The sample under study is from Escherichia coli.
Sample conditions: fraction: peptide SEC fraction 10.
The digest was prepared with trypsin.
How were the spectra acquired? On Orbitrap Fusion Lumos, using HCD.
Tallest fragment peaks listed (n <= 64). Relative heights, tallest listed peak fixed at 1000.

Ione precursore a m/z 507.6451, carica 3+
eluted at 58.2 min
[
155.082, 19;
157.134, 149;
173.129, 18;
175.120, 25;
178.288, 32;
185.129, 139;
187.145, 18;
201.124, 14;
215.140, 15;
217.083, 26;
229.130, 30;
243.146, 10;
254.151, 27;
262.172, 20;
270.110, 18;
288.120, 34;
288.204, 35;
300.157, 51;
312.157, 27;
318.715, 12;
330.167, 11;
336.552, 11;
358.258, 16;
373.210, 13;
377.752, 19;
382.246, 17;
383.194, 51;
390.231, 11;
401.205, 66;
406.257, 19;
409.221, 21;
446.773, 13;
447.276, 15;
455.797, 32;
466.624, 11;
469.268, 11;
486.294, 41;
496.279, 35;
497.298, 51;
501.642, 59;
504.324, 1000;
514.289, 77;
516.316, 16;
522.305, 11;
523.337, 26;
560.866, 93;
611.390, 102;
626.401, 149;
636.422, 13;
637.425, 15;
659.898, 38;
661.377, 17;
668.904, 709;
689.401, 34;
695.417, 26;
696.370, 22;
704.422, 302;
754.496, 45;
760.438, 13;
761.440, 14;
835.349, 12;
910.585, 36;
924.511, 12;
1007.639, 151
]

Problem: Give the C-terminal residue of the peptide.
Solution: The residue is arginine (R).

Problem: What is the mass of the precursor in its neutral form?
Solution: Take the m/z, subtract 1.00728, multiply what remains by 3, and you get 1519.913 Da.

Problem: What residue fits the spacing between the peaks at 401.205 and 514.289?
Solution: gap=113.084; residue=leucine or isoleucine (L/I); residue mass=113.084

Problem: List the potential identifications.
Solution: LADTLPGVKPQLIR
Estimated confidence: 0.99

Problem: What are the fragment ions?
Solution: 155.08 (internal PG), 157.13 (a2), 175.12 (y1), 185.13 (b2), 187.15 (internal TL-CO), 215.14 (internal TL), 217.08 (internal DT), 254.15 (internal PGV), 270.11 (internal ADT-H2O), 288.12 (internal ADT), 288.20 (y2), 300.16 (b3), 312.16 (internal DTL-H2O), 330.17 (internal DTL), 373.21 (a4), 377.75 (y6 2+), 382.25 (internal PGVK), 383.19 (b4-H2O), 401.21 (b4), 455.80 (y8 2+), 486.29 (a5), 496.28 (b5-H2O), 501.64 (p-H2O 3+), 504.32 (y9 2+), 514.29 (b5), 560.87 (y10 2+), 611.39 (y11 2+), 626.40 (y5), 659.90 (y12-H2O 2+), 668.90 (y12 2+), 695.42 (y13-H2O 2+), 704.42 (y13 2+), 754.50 (y6), 910.59 (y8), 1007.64 (y9)

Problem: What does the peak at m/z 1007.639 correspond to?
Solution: It is y9 at m/z 1007.639: the last 9 residues (PGVKPQLIR), charge 1+.

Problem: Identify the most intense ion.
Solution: The ion at m/z 504.324 is y9 2+, corresponding to the last 9 residues (PGVKPQLIR), charge 2+.

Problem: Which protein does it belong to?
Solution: 2-octaprenylphenol hydroxylase (ubiI, P25535), residues 374 to 387.

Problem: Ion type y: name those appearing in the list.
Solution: y1, y2, y5, y6, y8, y9, y10, y11, y12 and y13.